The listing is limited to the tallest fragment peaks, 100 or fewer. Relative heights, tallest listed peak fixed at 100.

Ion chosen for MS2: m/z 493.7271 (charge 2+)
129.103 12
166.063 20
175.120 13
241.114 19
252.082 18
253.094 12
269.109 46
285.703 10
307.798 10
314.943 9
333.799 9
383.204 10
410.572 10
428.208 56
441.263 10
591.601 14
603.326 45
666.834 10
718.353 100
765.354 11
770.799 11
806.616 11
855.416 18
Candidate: MHDGGTGGVR [0.90]
Theoretical neutral mass: 985.4400 Da | Cleavages seen: 4 of 9 | Protein: Nuclear pore complex protein Nup160 (LOC113501404, A0A7E5WC87) | Order not fixed by the main ion series: G4-V9
Annotation: [(175.120, "y(1)"), (603.326, "y(7)"), (718.353, "y(8)"), (855.416, "y(9)"), (428.208, "y(9)^2+"), (269.109, "b(2)"), (241.114, "a(2)"), (253.094, "internal HD")]

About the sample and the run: The specimen is from Trichoplusia ni. Experimental condition: strain: High Five cells; material: purified recombinant human UBR4/KCMF1/CALM1 complex with copurified insect proteins; extract: HisTrap affinity and size-exclusion purification. Proteolysis was carried out with trypsin. These are HCD spectra acquired on Orbitrap Exploris 480.